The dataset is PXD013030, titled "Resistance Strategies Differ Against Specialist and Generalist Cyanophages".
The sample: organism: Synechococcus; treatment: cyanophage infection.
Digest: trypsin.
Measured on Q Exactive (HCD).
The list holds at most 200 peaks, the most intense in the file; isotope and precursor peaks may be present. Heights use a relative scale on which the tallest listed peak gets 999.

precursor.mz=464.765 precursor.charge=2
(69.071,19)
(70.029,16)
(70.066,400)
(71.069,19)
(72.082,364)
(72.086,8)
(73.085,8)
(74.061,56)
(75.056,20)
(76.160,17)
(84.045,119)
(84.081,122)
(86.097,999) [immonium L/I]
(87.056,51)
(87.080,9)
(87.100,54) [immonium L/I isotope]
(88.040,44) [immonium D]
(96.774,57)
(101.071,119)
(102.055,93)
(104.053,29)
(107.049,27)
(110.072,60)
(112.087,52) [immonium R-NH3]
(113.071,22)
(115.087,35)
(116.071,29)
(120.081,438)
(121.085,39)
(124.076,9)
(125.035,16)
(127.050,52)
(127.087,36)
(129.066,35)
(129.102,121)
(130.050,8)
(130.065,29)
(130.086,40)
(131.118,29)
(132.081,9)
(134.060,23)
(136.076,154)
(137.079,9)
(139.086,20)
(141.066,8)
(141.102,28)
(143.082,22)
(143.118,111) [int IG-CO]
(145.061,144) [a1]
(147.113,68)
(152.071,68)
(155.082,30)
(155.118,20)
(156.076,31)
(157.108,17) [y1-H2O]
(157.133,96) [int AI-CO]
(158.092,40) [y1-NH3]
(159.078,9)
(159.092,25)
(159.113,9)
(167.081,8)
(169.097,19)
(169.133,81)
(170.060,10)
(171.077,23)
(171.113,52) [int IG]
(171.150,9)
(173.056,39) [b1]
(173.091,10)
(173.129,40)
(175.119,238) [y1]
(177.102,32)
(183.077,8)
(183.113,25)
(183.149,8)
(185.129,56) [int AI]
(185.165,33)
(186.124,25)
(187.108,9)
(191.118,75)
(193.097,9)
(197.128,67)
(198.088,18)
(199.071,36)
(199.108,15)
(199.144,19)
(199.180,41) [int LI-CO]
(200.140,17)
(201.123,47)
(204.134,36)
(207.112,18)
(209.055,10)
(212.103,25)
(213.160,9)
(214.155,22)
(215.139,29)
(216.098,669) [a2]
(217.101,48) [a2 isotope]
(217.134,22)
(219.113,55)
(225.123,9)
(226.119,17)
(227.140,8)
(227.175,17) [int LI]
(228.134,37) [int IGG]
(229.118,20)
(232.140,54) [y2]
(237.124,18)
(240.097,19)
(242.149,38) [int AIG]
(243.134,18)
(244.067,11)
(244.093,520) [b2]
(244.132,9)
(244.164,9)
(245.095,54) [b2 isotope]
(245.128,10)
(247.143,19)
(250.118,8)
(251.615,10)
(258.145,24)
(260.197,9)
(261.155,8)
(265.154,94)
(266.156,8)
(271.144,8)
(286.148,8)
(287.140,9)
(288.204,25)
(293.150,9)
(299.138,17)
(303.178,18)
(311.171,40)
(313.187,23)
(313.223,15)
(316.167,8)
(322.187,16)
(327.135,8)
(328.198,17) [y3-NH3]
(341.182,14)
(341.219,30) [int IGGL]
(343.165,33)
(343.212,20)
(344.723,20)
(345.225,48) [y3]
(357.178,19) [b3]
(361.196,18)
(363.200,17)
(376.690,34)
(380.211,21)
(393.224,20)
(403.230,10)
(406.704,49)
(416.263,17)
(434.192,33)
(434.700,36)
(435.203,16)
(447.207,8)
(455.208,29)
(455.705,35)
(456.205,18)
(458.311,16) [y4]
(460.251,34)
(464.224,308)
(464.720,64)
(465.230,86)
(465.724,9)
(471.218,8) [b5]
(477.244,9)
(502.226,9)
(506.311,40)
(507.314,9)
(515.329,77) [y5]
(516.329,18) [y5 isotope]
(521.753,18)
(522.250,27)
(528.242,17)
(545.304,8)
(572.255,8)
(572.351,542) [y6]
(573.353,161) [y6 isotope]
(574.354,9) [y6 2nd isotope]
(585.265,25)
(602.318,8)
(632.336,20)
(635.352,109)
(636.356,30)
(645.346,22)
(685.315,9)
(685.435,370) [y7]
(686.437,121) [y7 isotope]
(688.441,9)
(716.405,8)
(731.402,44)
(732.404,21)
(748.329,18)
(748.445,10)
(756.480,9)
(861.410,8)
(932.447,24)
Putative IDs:
  [+57.0215]-DAIGGLIGR 0.65
  D[+57.0215]AIGGLIGR 0.20
The peaks do not settle the modification site.
Measured neutral mass: 927.515 Da